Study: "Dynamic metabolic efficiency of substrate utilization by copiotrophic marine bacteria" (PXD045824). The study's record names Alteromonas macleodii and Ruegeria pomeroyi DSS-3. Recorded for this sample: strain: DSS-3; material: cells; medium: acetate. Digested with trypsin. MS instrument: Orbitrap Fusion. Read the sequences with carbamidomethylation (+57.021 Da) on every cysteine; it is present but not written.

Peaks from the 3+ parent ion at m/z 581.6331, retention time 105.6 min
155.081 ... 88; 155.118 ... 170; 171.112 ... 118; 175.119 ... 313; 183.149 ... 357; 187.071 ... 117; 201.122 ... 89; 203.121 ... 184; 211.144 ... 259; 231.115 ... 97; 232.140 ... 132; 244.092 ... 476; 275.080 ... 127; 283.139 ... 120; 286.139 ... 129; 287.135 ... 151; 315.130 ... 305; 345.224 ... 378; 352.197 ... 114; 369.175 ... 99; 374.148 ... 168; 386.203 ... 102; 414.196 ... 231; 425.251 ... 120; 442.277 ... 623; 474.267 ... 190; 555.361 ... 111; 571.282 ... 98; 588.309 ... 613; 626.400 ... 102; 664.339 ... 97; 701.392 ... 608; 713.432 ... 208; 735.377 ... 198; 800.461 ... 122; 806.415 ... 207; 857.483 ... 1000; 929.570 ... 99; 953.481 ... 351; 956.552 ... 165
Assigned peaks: {"175.119": "y1", "232.140": "y2", "345.224": "y3", "474.267": "y4", "588.309": "y5", "701.392": "y6", "800.461": "y7", "857.483": "y8", "956.552": "y9", "244.092": "b3", "315.130": "b4", "414.196": "b5", "571.282": "y5-NH3", "287.135": "a4", "386.203": "a5", "171.112": "AV internal", "187.071": "AD internal", "275.080": "NC internal", "286.139": "DAV internal", "374.148": "VNC internal"}
Candidates, best first:
1. GADAVVNCVGVLNELGR | very high
Molecular formula: C72H123N23O25S
Monoisotopic mass: 1741.8781 Da
Explained intensity: 60%
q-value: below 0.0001
Species: Ruegeria pomeroyi
Probable co-eluting peptide: TIHWCGTGLSAIPGLR, charge 3, m/z 580.31; its peaks: b3 352.197, y4 442.277, y5 555.361, y6 626.400, y7 713.432